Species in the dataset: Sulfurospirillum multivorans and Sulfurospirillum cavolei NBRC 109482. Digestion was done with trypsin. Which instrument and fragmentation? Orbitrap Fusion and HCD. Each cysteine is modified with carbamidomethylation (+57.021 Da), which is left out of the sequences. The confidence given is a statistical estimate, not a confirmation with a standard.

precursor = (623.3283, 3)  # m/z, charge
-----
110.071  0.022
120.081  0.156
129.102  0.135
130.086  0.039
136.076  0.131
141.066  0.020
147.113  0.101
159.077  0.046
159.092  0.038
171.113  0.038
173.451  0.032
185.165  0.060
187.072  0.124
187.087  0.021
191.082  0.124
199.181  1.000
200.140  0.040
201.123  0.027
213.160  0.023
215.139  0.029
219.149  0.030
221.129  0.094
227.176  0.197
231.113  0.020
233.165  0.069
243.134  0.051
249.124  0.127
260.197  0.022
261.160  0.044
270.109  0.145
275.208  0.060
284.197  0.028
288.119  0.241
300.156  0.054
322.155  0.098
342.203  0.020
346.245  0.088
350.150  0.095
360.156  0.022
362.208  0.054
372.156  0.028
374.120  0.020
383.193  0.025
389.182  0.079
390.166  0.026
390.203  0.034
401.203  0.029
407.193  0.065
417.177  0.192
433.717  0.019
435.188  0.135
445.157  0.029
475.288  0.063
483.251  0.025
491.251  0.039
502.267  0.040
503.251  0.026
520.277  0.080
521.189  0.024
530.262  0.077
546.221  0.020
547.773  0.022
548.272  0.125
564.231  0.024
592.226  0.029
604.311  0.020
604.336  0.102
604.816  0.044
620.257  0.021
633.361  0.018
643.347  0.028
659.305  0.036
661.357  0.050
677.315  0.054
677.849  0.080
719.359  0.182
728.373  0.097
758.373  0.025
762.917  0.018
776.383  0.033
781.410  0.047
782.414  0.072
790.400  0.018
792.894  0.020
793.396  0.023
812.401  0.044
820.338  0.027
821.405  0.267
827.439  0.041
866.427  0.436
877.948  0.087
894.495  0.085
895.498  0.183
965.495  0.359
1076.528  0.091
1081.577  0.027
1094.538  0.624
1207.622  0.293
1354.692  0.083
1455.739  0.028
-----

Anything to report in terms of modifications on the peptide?
No, none to report.

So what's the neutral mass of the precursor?
Neutral mass = 3 × (m/z − 1.00728) = 1866.963 Da.

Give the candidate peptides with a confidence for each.
IIGETFIEVFDEEAKK (99%)

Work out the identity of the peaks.
147.113  y1
275.208  y2
346.245  y3
475.288  y4
604.336  y5
719.359  y6
866.427  y7
433.717  y7²⁺
965.495  y8
483.251  y8²⁺
1094.538  y9
547.773  y9²⁺
1207.622  y10
604.311  y10²⁺
1354.692  y11
677.849  y11²⁺
1455.739  y12
728.373  y12²⁺
792.894  y13²⁺
821.405  y14²⁺
877.948  y15²⁺
227.176  b2
284.197  b3
661.357  b6
129.102  y1-H2O
130.086  y1-NH3
1076.528  y9-H2O
812.401  y14-H2O²⁺
643.347  b6-H2O
199.181  a2
633.361  a6
159.077  int(GE-CO)
171.113  int(IG)
187.072  int(GE)
200.140  int(AK)
215.139  int(IE-CO)
221.129  int(TF-CO)
231.113  int(TF-H2O)
233.165  int(FI-CO)
243.134  int(IE)
249.124  int(TF)
261.160  int(FI)
270.109  int(GET-H2O)
288.119  int(GET)
300.156  int(IGE)
342.203  int(IEV)
362.208  int(TFI)
374.120  int(DEE)
390.203  int(FIE)
401.203  int(IGET)
435.188  int(GETF)
445.157  int(DEEA)
491.251  int(ETFI)
521.189  int(FDEE)
120.081  F immonium
793.396  y13²⁺ iso1

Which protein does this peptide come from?
GMP synthase [glutamine-hydrolyzing] (guaA, A0A2D3WE70, Sulfurospirillum cavolei), residues 297 to 312 (not unique: other genes encoding it, 1).